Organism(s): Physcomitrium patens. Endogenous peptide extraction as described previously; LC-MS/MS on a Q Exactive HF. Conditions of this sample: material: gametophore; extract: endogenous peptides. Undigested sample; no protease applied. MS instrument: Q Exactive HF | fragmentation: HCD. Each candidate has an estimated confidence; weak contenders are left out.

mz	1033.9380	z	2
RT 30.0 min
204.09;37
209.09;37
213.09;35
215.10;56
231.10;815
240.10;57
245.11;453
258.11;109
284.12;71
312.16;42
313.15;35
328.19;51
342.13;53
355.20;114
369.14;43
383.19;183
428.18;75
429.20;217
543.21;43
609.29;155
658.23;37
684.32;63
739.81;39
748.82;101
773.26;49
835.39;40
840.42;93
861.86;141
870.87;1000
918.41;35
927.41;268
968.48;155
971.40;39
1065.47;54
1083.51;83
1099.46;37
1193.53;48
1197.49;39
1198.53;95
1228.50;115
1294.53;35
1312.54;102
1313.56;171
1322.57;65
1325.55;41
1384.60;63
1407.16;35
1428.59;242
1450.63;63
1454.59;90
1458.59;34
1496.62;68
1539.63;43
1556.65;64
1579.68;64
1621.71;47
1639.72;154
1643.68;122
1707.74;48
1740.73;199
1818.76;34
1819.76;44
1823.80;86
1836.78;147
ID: APDVPEPETEQEQEQEPD (confident)
Modifications: none
Formula: C85H127N21O39
Share of listed intensity explained: 29%
Cleavages seen: 11 of 17
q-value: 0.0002
Source protein: Protein disulfide-isomerase (LOC112275022, A0A2K1IN50)
Location: 517-534
Protein's organism: Physcomitrium patens
Observed mass: 2065.861 Da
Stretches of unproven order: A1-D3, P5-E6, P7-E8, T9-E10, P17-D18
Ions assigned: y2-H2O+ (213.09) | y2+ (231.10) | b3+ (284.12) | int. PDV (312.16) | y3-H2O+ (342.13) | a4+ (355.20) | b4+ (383.19) | b6+ (609.29) | b8+ (835.39) | b10+ (1065.47) | b11+ (1193.53) | b12+ (1322.57) | b13+ (1450.63) | y12+ (1458.59) | b14+ (1579.68) | b15+ (1707.74) | b16-H2O+ (1818.76) | b16-NH3+ (1819.76) | b16+ (1836.78)
Another precursor seems to contribute: VDLPSQDDDDGARGPTPSPE (2+), giving b2+ (215.10) | y2+ (245.11) | b3+ (328.19) | y4+ (429.20) | y7+ (684.32) | y8+ (840.42) | y10+ (968.48) | y11+ (1083.51) | y12+ (1198.53) | b12+ (1228.50) | y13+ (1313.56) | b13+ (1384.60) | y14+ (1428.59) | y15+ (1556.65) | b16+ (1639.72) | y16+ (1643.68) | y17+ (1740.73) | b18+ (1823.80)